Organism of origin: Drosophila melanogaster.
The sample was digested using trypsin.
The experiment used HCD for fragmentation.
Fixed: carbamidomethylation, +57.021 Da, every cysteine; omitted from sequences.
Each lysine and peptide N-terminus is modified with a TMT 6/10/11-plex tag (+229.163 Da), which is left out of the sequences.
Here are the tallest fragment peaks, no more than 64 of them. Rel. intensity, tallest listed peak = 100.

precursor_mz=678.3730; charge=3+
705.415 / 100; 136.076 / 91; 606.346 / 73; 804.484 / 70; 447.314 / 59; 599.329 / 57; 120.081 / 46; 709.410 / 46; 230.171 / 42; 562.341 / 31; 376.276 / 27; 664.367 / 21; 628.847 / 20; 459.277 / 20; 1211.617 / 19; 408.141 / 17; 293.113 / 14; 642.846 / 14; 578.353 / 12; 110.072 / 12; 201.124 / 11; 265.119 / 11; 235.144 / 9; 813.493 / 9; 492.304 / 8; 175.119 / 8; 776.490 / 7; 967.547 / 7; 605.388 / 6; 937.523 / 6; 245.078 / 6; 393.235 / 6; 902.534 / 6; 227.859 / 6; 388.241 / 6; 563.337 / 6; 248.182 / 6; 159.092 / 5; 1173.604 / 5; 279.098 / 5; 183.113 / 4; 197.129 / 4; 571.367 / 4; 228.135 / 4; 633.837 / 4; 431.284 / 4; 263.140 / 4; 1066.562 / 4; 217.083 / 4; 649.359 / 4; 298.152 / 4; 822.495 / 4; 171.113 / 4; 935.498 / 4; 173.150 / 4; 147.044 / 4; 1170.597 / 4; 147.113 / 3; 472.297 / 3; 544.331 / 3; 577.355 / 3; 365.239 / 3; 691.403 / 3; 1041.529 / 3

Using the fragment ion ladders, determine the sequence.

The precursor at m/z 678.3730, charge 3+, has a neutral mass of 2032.097 Da.

y-ion ladder, read starting at the C-terminus, from H2O plus a proton (19.018):
y1 376.276: +357.258 = K(+229.16)
y2 447.314: +71.038 = A
y3 562.341: +115.027 = D
y4 709.410: +147.069 = F
y5 822.495: +113.085 = L/I
y6 937.523: +115.028 = D
y7 1066.562: +129.039 = E
Last y ion to MH+: 966.54 = a stretch of undetermined residues

b ions read from the N-terminal end; the starting point is a proton (1.007):
b2 388.241: +387.234 = a gap, perhaps A + S, or G + T, after taking off the terminal +229.16
b3 459.277: +71.036 = A
b4 606.346: +147.069 = F
b5 705.415: +99.069 = V
b6 804.484: +99.069 = V
b7 967.547: +163.063 = Y
b9 1211.617: +244.070 = a gap, perhaps D + E, or M(+15.99) + P

These steps get as far as [387.234 Da]AFVVYEDLFDAK, leaving the gaps open. Each L may be isoleucine.

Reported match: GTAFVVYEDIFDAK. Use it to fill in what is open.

(tmt)-GT accounts for the 387.234 gap (calc. 387.232).
Total: 2032.092 Da calculated, 2032.097 Da from the precursor.

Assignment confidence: 99%
Peak annotations: 376.276 y1 | 447.314 y2 | 562.341 y3 | 709.410 y4 | 822.495 y5 | 937.523 y6 | 1066.562 y7 | 388.241 b2 | 459.277 b3 | 606.346 b4 | 705.415 b5 | 804.484 b6 | 967.547 b7 | 1211.617 b9 | 544.331 y3-H2O | 691.403 y4-H2O | 431.284 a3 | 578.353 a4 | 776.490 a6 | 217.083 ED-CO internal | 235.144 VY-CO internal | 245.078 ED internal | 263.140 VY internal | 265.119 YE-CO internal | 293.113 YE internal | 408.141 YED internal | 120.081 F immonium | 136.076 Y immonium | 230.171 whole tag